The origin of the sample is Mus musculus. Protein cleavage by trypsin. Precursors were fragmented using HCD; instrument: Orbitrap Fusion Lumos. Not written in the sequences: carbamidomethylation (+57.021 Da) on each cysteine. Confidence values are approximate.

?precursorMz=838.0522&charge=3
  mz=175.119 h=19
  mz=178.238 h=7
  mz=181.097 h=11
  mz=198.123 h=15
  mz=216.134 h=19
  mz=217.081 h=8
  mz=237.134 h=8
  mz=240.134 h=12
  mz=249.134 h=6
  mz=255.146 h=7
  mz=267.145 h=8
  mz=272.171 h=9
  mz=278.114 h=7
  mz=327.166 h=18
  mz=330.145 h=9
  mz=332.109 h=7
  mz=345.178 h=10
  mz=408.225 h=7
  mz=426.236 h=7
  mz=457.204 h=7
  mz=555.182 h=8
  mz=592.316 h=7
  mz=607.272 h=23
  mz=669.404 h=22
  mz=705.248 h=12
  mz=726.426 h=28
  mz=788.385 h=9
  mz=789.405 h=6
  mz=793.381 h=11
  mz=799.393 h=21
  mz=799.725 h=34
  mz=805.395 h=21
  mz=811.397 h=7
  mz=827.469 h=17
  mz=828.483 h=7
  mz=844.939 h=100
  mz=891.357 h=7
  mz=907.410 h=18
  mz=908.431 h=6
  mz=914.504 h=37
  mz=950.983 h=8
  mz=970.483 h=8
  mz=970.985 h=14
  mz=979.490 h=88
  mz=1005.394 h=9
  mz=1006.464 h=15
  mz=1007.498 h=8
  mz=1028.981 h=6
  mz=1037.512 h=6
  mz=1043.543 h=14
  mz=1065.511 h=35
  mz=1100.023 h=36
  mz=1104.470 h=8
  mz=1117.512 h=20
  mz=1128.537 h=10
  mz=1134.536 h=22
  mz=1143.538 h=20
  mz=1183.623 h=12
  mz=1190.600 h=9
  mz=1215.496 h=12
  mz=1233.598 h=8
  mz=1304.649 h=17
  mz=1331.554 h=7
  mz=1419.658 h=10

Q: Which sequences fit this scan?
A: KSS(+79.97)GDGPDLRDNFESTGPLANVR - probable, 95%

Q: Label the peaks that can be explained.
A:
175.119	y1
669.404	y6
726.426	y7
827.469	y8
914.504	y9
1043.543	y10
1190.600	y11
1304.649	y12
788.385	y14(2+)
844.939	y15(2+)
950.983	y17(2+)
979.490	y18(2+)
1065.511	y20(2+)
216.134	b2
555.182	b5
970.483	y18-H2O(2+)
970.985	y18-NH3(2+)
1100.023	y21-H3PO4(2+)
1143.538	y22-H3PO4(2+)
198.123	b2-H2O
457.204	b5-H3PO4
805.395	precursor-H3PO4(3+)
217.081	internal-ES

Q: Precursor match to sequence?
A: Since the calculated m/z is 838.0536, the error works out to -1.7 ppm.